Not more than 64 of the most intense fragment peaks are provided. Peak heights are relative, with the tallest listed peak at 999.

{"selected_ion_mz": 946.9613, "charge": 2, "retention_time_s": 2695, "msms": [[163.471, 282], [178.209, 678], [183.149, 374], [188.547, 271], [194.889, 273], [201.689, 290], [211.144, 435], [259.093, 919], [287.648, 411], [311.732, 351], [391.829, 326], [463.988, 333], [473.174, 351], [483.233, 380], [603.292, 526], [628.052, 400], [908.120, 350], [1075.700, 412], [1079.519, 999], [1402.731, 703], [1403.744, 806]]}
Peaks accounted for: y5 (603.292); y9 (1079.519); y12 +PLI (1402.731); b2 +EE (259.093); b4-H2O (473.174); y12 isotope (1403.744)
Peptide: EEMTPLIVDYVMNNPK
Chance of being right: 90%
Modified residues: none
Monoisotopic mass: 1891.9060 Da
Matched intensity: 44%
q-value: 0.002
Organism: Flavobacterium johnsoniae
Observed mass: 1891.908 Da
Order not shown by the fragments: M3-T4, P5-I7, V8-V11, M12-K16

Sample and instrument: Material from Flavobacterium johnsoniae UW101 was analysed. Conditions of this sample: strain: UW101; extract: SDS-PAGE gel bands, trypsin digest. The protein sample was treated with trypsin for digestion. Measured on Orbitrap Fusion Lumos.